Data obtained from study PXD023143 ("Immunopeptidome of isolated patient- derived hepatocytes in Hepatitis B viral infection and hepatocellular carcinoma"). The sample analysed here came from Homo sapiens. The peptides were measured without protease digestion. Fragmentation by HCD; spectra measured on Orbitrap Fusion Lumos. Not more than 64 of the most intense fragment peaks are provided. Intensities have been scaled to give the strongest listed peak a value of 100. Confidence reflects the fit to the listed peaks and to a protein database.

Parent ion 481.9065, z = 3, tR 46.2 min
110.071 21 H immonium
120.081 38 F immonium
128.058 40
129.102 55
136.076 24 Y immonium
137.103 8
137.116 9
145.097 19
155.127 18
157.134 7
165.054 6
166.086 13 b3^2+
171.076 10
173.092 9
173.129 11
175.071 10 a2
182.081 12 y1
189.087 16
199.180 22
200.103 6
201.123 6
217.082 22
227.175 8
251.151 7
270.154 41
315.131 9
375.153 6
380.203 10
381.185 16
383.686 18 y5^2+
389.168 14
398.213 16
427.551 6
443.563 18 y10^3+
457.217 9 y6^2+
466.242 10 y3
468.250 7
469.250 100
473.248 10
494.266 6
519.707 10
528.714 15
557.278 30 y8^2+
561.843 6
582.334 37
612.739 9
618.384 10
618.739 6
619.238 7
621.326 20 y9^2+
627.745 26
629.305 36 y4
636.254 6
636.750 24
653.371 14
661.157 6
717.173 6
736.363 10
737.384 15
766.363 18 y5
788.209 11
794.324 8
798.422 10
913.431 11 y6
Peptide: DSKSLFHYRQY (confidence 0.99)
Monoisotopic mass: 1442.6943 Da; Intensity explained: 28%; Bonds covered: 8 of 10; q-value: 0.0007; Source protein: Carbamoyl-phosphate synthase [ammonia], mitochondrial (CPS1, P31327); Order not fixed by the main ion series: S4-L5, R9-Q10